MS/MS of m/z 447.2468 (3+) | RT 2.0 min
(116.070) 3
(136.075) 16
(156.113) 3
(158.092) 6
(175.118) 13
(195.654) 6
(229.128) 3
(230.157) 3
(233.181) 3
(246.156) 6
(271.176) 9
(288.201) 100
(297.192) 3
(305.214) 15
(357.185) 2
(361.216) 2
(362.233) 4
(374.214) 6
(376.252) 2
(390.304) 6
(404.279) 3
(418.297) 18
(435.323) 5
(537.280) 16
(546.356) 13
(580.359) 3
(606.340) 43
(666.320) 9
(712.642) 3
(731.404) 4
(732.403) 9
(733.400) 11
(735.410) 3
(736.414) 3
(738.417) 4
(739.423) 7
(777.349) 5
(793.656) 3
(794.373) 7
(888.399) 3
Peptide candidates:
#1 [TMTpro]-LQQEYQAR | confident, 99%
Mods: a TMTpro tag on the N-terminus | Backbone bonds with an ion: 7 of 7 | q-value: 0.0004 | Source protein: MIF4G domain-containing protein (MIF4GD, A9UHW6) | Organism: Homo sapiens
Assigned peaks: 418.30 [b1], 136.08 [imm Y], 537.28 [y4], 305.21 [whole tag], 175.12 [y1], 546.36 [b2], 666.32 [y5], 794.37 [y6], 390.30 [a1], 374.21 [y3], 246.16 [y2], 158.09 [y1-NH3], 777.35 [y6-NH3], 229.13 [y2-NH3], 357.19 [y3-NH3]

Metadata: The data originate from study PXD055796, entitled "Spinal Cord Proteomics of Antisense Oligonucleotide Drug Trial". The origin of the sample is Homo sapiens. Conditions of this sample: run type: fraction series; material: spinal cord tissue; extract: high-pH reversed-phase peptide fraction; fraction: 62. The peptides result from digestion with trypsin. These are HCD spectra acquired on Orbitrap Astral.